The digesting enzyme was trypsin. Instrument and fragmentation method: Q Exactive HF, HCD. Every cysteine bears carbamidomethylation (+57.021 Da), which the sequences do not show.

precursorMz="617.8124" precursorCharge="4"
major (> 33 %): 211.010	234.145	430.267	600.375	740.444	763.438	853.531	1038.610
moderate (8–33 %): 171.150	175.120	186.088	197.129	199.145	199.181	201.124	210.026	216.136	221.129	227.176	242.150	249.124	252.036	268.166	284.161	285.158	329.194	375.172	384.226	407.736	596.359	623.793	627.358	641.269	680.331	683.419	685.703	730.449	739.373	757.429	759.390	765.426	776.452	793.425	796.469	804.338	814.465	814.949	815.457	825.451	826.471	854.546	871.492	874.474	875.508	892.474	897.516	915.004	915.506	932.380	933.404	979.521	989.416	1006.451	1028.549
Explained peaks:
ion	m/z
y4	430.267
y2	234.145
y6	600.375
y7	763.438
y8-H2O	874.474
y2-H2O	216.136
b5	641.269
b6	804.338
internal PVS	284.161
y8	892.474
internal GLP	268.166
b17(3+)	680.331
b8	989.416
b3	375.172
Matches:
1. M[+15.9949]NLHEYQGKQLFAEYGLPVSK	very strong
Mods: oxidation on M1; Molecular formula: C112H170N28O33S; Matched intensity: 30%; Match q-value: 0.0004; Residues whose order the peaks leave open: M1-L3, H4-E5, Q7-G8, K9-A13, G16-L17, P18-V19, S20-K21